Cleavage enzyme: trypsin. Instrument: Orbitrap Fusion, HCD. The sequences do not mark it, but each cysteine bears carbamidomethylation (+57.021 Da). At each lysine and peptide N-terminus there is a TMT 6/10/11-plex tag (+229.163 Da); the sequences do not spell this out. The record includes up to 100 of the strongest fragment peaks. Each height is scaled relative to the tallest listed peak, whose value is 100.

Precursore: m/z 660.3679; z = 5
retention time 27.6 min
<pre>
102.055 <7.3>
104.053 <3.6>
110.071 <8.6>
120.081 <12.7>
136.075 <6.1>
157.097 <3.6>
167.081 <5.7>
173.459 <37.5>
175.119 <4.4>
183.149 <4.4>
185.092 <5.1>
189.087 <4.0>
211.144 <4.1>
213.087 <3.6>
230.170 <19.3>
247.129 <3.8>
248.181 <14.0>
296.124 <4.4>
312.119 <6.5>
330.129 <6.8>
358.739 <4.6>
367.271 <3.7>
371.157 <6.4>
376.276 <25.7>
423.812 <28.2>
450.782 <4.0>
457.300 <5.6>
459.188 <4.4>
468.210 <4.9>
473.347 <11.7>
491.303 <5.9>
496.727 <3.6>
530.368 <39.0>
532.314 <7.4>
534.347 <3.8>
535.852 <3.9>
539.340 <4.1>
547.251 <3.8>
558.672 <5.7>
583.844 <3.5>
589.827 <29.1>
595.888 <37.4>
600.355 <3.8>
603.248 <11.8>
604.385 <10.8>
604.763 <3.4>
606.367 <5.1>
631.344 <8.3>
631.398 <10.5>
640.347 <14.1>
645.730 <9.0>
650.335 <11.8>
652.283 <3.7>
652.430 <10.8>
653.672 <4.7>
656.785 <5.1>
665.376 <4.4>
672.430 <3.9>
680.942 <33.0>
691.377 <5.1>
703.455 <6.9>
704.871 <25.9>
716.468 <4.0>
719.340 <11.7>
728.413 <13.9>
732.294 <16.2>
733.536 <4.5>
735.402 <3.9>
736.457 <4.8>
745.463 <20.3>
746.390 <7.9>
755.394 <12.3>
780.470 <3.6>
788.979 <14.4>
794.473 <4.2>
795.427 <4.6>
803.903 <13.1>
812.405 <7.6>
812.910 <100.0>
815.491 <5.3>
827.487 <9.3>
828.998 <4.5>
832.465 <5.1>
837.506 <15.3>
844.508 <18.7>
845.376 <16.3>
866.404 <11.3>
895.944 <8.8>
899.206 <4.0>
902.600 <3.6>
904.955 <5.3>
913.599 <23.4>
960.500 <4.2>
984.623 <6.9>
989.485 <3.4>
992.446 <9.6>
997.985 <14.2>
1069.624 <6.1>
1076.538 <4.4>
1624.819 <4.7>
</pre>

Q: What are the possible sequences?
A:
* EKPSYDTETDPSEGLMNVLKK	secure, 99%

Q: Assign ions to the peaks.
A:
ion	m/z
b10++	812.91
y5++	530.37
y6++	595.89
y8++	680.94
b6++	589.83
y3++	423.81
b8++	704.87
y1	376.28
y9++	745.46
intact tag	230.17
y11++	837.51
y10++	788.98
b14++	997.99
b7++	640.35
b10-H2O++	803.90
b9++	755.39
y4++	473.35
y7++	652.43
b12-H2O++	895.94
b7-H2O++	631.34
b9-H2O++	746.39
b5++	532.31
imm E	102.06
PSEG internal	371.16
imm Y	136.08
y11+++	558.67
PS-H2O internal	167.08
b12++	904.96
PS internal	185.09
y9-H2O++	736.46
b10	1624.82
b2++	358.74
y11-NH3++	829.00
y2	733.54
b2	716.47
b4++	450.78
y8-NH3++	672.43
y2++	367.27
imm M	104.05
y10-NH3++	780.47
PS-CO internal	157.10
DP internal	213.09

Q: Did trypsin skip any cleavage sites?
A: 1, located after K20.

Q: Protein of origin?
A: Calcyclin-binding protein (CACYBP, Q9HB71), residues 177 to 197.

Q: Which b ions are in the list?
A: b2, b4, b5, b6, b7, b8, b9, b10, b12 and b14.